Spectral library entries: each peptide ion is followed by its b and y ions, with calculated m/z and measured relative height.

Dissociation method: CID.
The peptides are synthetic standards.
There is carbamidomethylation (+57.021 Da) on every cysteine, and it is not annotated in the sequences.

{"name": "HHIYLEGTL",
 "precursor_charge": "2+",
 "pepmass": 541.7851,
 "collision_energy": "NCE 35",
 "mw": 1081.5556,
 "data": [[233.15, 6, "y2"], [275.13, 5, "b2"], [276.14, 1, "b4++"], [290.17, 8, "y3"], [332.68, 1, "b5++"], [388.21, 7, "b3"], [397.20, 11, "b6++"], [419.21, 10, "y4"], [425.71, 10, "b7++"], [473.26, 1, "y8++"], [476.24, 100, "b8++"], [551.27, 10, "b4"], [664.36, 26, "b5"], [695.36, 6, "y6"], [793.40, 36, "b6"], [808.45, 2, "y7"], [850.42, 14, "b7"], [945.50, 1, "y8"], [951.47, 10, "b8"]]}

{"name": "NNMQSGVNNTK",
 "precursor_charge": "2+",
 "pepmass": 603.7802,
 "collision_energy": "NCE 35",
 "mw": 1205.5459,
 "data": [[229.09, 15, "b2"], [248.16, 30, "y2"], [360.13, 42, "b3"], [360.19, 42, "y7++"], [362.20, 11, "y3"], [424.22, 15, "y8++"], [476.25, 51, "y4"], [488.19, 24, "b4"], [546.76, 28, "y10++"], [575.22, 53, "b5"], [575.31, 53, "y5"], [632.25, 6, "b6"], [632.34, 32, "y6"], [719.37, 67, "y7"], [731.31, 25, "b7"], [847.43, 100, "y8"], [978.47, 29, "y9"], [1060.45, 6, "b10"], [1092.51, 5, "y10"]]}

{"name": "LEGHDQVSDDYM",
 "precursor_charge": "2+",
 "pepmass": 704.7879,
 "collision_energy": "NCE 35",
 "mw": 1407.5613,
 "data": [[243.13, 1, "b2"], [300.16, 1, "b3"], [313.12, 13, "y2"], [390.19, 1, "b7++"], [428.15, 3, "y3"], [433.70, 1, "b8++"], [437.21, 2, "b4"], [491.22, 1, "b9++"], [543.18, 3, "y4"], [552.24, 6, "b5"], [555.21, 1, "y9++"], [630.21, 100, "y5"], [630.26, 100, "b11++"], [648.25, 2, "y11++"], [680.30, 10, "b6"], [729.28, 5, "y6"], [779.37, 45, "b7"], [857.33, 3, "y7"], [866.40, 11, "b8"], [972.36, 2, "y8"], [981.43, 13, "b9"], [1096.45, 32, "b10"], [1109.42, 1, "y9"], [1166.44, 5, "y10"], [1259.52, 13, "b11"], [1295.48, 1, "y11"]]}

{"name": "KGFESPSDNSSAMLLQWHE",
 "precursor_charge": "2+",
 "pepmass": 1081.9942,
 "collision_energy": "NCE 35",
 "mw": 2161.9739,
 "data": [[333.19, 1, "b3"], [462.23, 8, "b4"], [471.20, 25, "y3"], [525.23, 1, "b10++"], [549.27, 14, "b5"], [599.26, 16, "y4"], [601.29, 1, "y10++"], [604.26, 2, "b12++"], [646.32, 2, "b6"], [658.31, 1, "y11++"], [669.79, 3, "b13++"], [712.34, 31, "y5"], [726.33, 6, "b14++"], [733.35, 4, "b7"], [759.34, 1, "y13++"], [782.87, 5, "b15++"], [807.86, 8, "y14++"], [825.43, 27, "y6"], [846.90, 4, "b16++"], [848.38, 62, "b8"], [851.38, 4, "y15++"], [939.94, 19, "b17++"], [956.47, 23, "y7"], [962.42, 9, "b9"], [989.44, 4, "y17++"], [1008.47, 100, "b18++"], [1017.95, 26, "y18++"], [1027.50, 15, "y8"], [1049.45, 13, "b10"], [1114.54, 13, "y9"], [1136.49, 6, "b11"], [1201.57, 16, "y10"], [1207.52, 18, "b12"], [1315.61, 65, "y11"], [1338.56, 29, "b13"], [1430.64, 8, "y12"], [1451.65, 38, "b14"], [1517.67, 6, "y13"], [1564.73, 51, "b15"], [1614.72, 52, "y14"], [1692.79, 49, "b16"], [1701.75, 23, "y15"], [1830.80, 4, "y16"], [1878.87, 43, "b17"], [1977.86, 1, "y17"]]}

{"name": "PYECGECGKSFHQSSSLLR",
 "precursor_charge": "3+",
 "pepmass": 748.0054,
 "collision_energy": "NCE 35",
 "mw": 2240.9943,
 "data": [[261.12, 7, "b2"], [288.18, 2, "y5++"], [288.20, 2, "y2"], [390.17, 9, "b3"], [401.29, 2, "y3"], [464.25, 10, "y8++"], [488.32, 6, "y4"], [537.79, 3, "y9++"], [541.21, 3, "b9++"], [550.20, 8, "b4"], [575.35, 9, "y5"], [581.30, 13, "y10++"], [584.72, 4, "b10++"], [607.22, 7, "b5"], [645.35, 6, "y11++"], [658.26, 10, "b11++"], [662.38, 36, "y6"], [673.86, 15, "y12++"], [726.79, 52, "b12++"], [753.88, 7, "y13++"], [790.44, 37, "y7"], [790.82, 37, "b13++"], [818.40, 6, "y14++"], [834.33, 8, "b14++"], [846.91, 28, "y15++"], [877.85, 10, "b15++"], [896.29, 6, "b7"], [921.36, 3, "b16++"], [926.93, 48, "y16++"], [927.50, 50, "y8"], [953.31, 3, "b8"], [977.91, 6, "b17++"], [991.45, 100, "y17++"], [1034.45, 10, "b18++"], [1072.98, 20, "y18++"], [1074.57, 6, "y9"], [1081.41, 8, "b9"], [1161.60, 14, "y10"], [1168.44, 2, "b10"], [1289.70, 1, "y11"], [1315.51, 4, "b11"], [1346.72, 1, "y12"], [1452.57, 2, "b12"], [1506.75, 1, "y13"], [1692.81, 1, "y15"], [1754.69, 1, "b15"]]}

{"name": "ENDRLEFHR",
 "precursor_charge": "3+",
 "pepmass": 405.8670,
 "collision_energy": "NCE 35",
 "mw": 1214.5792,
 "data": [[175.12, 1, "y1"], [230.13, 1, "y3++"], [294.65, 5, "y4++"], [314.66, 1, "b5++"], [459.25, 100, "y3"], [515.22, 1, "b4"], [521.24, 10, "b8++"], [543.78, 3, "y8++"], [588.29, 19, "y4"], [628.30, 1, "b5"], [701.37, 3, "y5"], [757.35, 2, "b6"], [857.47, 1, "y6"], [904.42, 1, "b7"], [1041.47, 1, "b8"]]}

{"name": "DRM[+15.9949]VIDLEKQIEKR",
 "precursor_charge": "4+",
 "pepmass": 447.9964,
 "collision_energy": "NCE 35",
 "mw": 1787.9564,
 "data": [[152.11, 1, "y2++"], [175.12, 10, "y1"], [182.45, 1, "y4+++"], [210.09, 3, "b3++"], [225.14, 1, "y5+++"], [259.62, 4, "b4++"], [272.14, 4, "b2"], [273.17, 2, "y4++"], [303.21, 13, "y2"], [316.17, 6, "b5++"], [337.20, 2, "y5++"], [348.55, 27, "y8+++"], [373.68, 9, "b6++"], [386.89, 18, "y9+++"], [401.25, 13, "y6++"], [419.17, 35, "b3"], [424.58, 15, "y10+++"], [430.22, 21, "b7++"], [432.26, 92, "y3"], [453.24, 2, "b11+++"], [457.60, 6, "y11+++"], [465.77, 13, "y7++"], [494.74, 6, "b8++"], [506.62, 4, "y12+++"], [518.24, 51, "b4"], [522.31, 36, "y8++"], [538.96, 4, "b13+++"], [545.34, 9, "y4"], [558.65, 17, "y13+++"], [579.83, 100, "y9++"], [622.82, 16, "b10++"], [631.32, 10, "b5"], [636.37, 25, "y10++"], [673.40, 3, "y5"], [679.36, 1, "b11++"], [685.90, 2, "y11++"], [743.88, 2, "b12++"], [746.35, 8, "b6"], [759.42, 1, "y12++"], [801.49, 1, "y6"], [837.47, 1, "y13++"], [859.43, 1, "b7"], [930.54, 1, "y7"]]}

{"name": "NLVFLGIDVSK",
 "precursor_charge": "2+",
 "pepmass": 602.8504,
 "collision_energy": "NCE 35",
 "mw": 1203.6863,
 "data": [[228.13, 19, "b2"], [234.14, 6, "y2"], [281.17, 1, "y5++"], [327.20, 41, "b3"], [333.21, 6, "y3"], [366.22, 3, "y7++"], [439.75, 8, "y8++"], [448.24, 13, "y4"], [474.27, 15, "b4"], [489.29, 18, "y9++"], [561.32, 9, "y5"], [587.36, 27, "b5"], [618.35, 37, "y6"], [644.38, 6, "b6"], [731.43, 18, "y7"], [757.46, 9, "b7"], [872.49, 6, "b8"], [878.50, 100, "y8"], [971.56, 11, "b9"], [977.57, 79, "y9"], [1058.59, 7, "b10"], [1090.65, 1, "y10"]]}

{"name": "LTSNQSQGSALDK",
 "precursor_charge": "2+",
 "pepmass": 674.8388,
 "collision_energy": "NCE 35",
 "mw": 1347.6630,
 "data": [[215.14, 7, "b2"], [262.14, 21, "y2"], [302.17, 1, "b3"], [359.69, 1, "y7++"], [375.22, 18, "y3"], [403.21, 1, "y8++"], [416.21, 6, "b4"], [446.26, 24, "y4"], [467.24, 7, "y9++"], [524.26, 8, "y10++"], [533.29, 16, "y5"], [544.27, 20, "b5"], [567.77, 76, "y11++"], [590.31, 74, "y6"], [618.30, 29, "y12++"], [631.30, 6, "b6"], [718.37, 29, "y7"], [759.36, 10, "b7"], [805.41, 100, "y8"], [816.38, 3, "b8"], [903.42, 4, "b9"], [933.46, 28, "y9"], [974.45, 6, "b10"], [1047.51, 23, "y10"], [1087.54, 11, "b11"], [1134.54, 58, "y11"], [1202.56, 14, "b12"], [1235.59, 3, "y12"]]}

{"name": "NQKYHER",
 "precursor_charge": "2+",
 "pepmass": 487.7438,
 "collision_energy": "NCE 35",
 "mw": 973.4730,
 "data": [[175.12, 15, "y1"], [243.11, 28, "b2"], [302.65, 1, "y4++"], [304.16, 16, "y2"], [336.17, 6, "b5++"], [366.69, 17, "y5++"], [371.20, 6, "b3"], [400.69, 1, "b6++"], [430.72, 12, "y6++"], [441.22, 43, "y3"], [534.27, 15, "b4"], [604.28, 100, "y4"], [671.33, 7, "b5"], [732.38, 77, "y5"], [800.37, 16, "b6"], [860.44, 1, "y6"]]}

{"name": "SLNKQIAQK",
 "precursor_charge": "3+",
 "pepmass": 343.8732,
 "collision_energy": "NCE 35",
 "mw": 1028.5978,
 "data": [[138.09, 1, "y2++"], [147.11, 5, "y1"], [201.12, 17, "b2"], [222.13, 1, "b4++"], [230.15, 4, "y4++"], [275.17, 2, "y2"], [286.16, 4, "b5++"], [294.18, 1, "y5++"], [315.17, 1, "b3"], [346.21, 1, "y3"], [358.23, 2, "y6++"], [378.22, 1, "b7++"], [415.25, 100, "y7++"], [442.25, 2, "b8++"], [443.26, 7, "b4"], [459.29, 13, "y4"], [471.79, 6, "y8++"], [571.32, 7, "b5"], [587.35, 1, "y5"], [684.40, 1, "b6"], [715.45, 1, "y6"]]}

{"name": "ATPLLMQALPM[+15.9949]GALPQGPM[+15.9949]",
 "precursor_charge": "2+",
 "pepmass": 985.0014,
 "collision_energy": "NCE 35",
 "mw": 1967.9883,
 "data": [[320.13, 2, "y3"], [383.23, 1, "b4"], [448.19, 1, "y4"], [496.31, 1, "b5"], [545.24, 28, "y5"], [627.35, 2, "b6"], [658.32, 8, "y6"], [729.36, 1, "y7"], [755.41, 2, "b7"], [786.38, 2, "y8"], [826.45, 8, "b8"], [933.42, 1, "y9"], [939.53, 59, "b9"], [1030.47, 100, "y10"], [1036.59, 1, "b10"], [1143.55, 12, "y11"], [1183.62, 2, "b11"], [1214.59, 4, "y12"], [1240.64, 1, "b12"], [1311.68, 9, "b13"], [1342.65, 5, "y13"], [1424.76, 33, "b14"], [1473.69, 2, "y14"], [1521.82, 1, "b15"], [1586.77, 1, "y15"], [1649.88, 3, "b16"], [1706.90, 2, "b17"]]}